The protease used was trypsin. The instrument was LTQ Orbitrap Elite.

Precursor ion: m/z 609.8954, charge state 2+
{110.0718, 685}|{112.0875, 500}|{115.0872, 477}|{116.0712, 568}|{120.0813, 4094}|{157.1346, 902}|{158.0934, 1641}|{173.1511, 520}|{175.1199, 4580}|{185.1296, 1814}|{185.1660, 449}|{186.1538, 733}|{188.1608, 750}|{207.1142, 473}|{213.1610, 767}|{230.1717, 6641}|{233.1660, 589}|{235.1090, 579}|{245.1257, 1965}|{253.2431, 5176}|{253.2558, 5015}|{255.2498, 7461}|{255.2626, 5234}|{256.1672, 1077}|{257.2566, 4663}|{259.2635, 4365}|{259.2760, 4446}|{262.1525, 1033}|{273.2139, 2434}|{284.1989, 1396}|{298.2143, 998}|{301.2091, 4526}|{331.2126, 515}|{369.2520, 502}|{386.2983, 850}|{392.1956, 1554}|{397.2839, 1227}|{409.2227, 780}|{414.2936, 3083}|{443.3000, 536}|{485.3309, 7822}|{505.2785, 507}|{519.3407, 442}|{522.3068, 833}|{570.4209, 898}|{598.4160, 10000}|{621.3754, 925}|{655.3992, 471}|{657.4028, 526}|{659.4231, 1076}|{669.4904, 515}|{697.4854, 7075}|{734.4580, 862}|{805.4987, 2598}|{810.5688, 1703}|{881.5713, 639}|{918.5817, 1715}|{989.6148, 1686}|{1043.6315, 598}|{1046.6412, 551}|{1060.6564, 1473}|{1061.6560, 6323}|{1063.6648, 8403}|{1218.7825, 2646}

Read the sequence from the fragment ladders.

Precursor at m/z 609.8954 and 2+, hence neutral mass 1217.776 Da.

Beginning at water plus a proton (19.018), read the y ions from the C-terminus:
y1 175.1199: +156.1021 = R
y2 262.1525: +87.0326 = S
y3 409.2227: +147.0702 = F
y4 522.3068: +113.0841 = L/I
y5 621.3754: +99.0686 = V
y6 734.4580: +113.0826 = L/I
y7 805.4987: +71.0407 = A
y8 918.5817: +113.0830 = L/I
MH+ exceeds the last y ion by 300.20, corresponding to A with the terminal +229.16

Beginning at a proton (1.007), read the b ions from the N-terminus:
b1 301.2091: +300.2018 = A with the terminal +229.16
b2 414.2936: +113.0845 = L/I
b3 485.3309: +71.0373 = A
b4 598.4160: +113.0851 = L/I
b5 697.4854: +99.0694 = V
b6 810.5688: +113.0834 = L/I
Gap from the last b ion to MH+ - H2O: 390.20 = a stretch of undetermined residues

The peptide matched here is [TMT6plex]-AIALVLFSR; its mass is calculated as 1217.770 Da. The steps do not tell L from I, so the letters chosen there are not shown by the ladders.

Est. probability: 0.99
Matched peaks: 112.0875 Imm-R-17, 120.0813 Imm-F, 157.1346 int(IA-28), 158.0934 y1-17, 175.1199 y1, 185.1296 int(IA), 185.1660 int(LV-28), 207.1142 int(FS-28), 213.1610 int(LV), 230.1717 cleaved tag, 235.1090 int(FS), 245.1257 y2-17, 262.1525 y2, 273.2139 a1, 284.1989 int(ALV), 298.2143 int(IAL), 301.2091 b1, 386.2983 a2, 392.1956 y3-17, 397.2839 int(IALV), 409.2227 y3, 414.2936 b2, 485.3309 b3, 505.2785 y4-17, 522.3068 y4, 570.4209 a4, 598.4160 b4, 621.3754 y5, 669.4904 a5, 697.4854 b5, 734.4580 y6, 805.4987 y7, 810.5688 b6, 918.5817 y8, 1218.7825 precursor